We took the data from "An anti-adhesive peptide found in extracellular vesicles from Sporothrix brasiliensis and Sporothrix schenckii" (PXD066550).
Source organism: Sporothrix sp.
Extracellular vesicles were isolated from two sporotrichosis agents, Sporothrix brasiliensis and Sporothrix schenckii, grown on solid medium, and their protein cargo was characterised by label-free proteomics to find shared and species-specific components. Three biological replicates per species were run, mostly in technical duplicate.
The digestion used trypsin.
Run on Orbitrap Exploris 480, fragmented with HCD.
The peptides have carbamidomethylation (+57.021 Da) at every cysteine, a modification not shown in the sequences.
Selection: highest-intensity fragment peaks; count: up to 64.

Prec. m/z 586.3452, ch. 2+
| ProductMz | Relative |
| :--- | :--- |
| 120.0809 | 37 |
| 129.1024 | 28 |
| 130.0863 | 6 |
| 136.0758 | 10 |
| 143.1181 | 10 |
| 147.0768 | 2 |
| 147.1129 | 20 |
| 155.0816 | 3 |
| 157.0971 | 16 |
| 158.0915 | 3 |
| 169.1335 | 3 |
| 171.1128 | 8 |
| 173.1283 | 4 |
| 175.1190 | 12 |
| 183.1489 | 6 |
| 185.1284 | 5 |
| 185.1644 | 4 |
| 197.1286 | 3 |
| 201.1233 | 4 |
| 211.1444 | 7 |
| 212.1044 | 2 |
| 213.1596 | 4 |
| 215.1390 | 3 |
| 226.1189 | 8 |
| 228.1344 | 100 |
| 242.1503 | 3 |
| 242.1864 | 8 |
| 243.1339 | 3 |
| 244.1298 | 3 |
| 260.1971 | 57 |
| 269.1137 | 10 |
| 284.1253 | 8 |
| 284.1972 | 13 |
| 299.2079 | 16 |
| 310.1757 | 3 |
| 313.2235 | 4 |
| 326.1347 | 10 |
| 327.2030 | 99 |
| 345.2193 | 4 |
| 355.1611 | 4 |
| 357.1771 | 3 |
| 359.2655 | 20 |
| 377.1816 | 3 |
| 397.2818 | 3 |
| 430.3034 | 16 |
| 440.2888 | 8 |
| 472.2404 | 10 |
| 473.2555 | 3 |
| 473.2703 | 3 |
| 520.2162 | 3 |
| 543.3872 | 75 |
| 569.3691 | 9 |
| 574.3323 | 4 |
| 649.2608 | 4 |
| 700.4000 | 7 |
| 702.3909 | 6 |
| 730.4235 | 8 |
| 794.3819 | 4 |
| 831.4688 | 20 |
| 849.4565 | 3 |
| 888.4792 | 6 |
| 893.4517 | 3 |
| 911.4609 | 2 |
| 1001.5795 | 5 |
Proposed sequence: VAGITGGLTGIGR (confident)
PTMs: none
Molecular formula: C50H90N16O16
Intensity explained: 22%
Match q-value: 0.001
Observed mass: 1170.676 Da
Ions assigned: 143.1181 a2; 158.0915 y1-NH3; 171.1128 b2; 175.1190 y1; 228.1344 b3; 242.1503 internal AGI; 730.4235 y8; 831.4688 y9; 1001.5795 y11